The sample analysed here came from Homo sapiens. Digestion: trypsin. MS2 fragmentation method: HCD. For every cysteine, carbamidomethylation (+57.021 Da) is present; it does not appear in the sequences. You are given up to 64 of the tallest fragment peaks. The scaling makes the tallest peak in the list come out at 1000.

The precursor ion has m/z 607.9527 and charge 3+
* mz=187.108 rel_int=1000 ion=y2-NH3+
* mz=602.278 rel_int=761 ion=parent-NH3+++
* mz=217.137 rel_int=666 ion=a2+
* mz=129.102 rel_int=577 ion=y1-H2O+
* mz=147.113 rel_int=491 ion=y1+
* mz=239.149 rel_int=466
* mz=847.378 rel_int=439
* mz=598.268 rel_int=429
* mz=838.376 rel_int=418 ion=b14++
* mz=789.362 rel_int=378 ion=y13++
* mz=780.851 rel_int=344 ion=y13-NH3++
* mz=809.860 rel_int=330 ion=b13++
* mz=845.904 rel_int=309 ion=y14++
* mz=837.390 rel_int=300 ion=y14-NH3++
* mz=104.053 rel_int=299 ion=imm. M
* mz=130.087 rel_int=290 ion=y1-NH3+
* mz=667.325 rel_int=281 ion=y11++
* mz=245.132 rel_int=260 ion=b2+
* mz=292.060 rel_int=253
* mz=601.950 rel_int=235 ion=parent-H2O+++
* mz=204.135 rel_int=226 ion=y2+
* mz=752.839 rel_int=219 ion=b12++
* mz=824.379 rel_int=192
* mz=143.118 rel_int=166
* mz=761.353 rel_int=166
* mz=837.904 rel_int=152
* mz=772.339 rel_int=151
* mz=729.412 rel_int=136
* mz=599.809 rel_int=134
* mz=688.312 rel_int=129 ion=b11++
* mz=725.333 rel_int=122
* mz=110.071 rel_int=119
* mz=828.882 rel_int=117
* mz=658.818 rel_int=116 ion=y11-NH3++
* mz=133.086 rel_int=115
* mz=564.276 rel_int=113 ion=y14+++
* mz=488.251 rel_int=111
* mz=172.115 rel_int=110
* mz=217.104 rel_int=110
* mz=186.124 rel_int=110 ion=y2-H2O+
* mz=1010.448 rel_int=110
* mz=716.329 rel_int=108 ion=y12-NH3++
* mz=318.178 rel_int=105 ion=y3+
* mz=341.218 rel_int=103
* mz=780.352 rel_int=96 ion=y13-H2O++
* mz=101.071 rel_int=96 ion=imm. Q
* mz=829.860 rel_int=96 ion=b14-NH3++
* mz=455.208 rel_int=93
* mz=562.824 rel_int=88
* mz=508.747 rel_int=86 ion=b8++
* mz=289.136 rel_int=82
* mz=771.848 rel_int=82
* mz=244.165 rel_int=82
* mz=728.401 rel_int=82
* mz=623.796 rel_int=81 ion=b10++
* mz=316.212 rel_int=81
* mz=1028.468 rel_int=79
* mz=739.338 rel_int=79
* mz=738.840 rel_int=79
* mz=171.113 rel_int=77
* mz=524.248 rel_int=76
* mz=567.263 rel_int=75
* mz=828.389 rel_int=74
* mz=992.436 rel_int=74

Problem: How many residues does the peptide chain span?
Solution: Number of residues: 15.

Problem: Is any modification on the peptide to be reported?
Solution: Nope.

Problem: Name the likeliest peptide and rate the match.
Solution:
  MLEDSQRRTEEENGK, 99%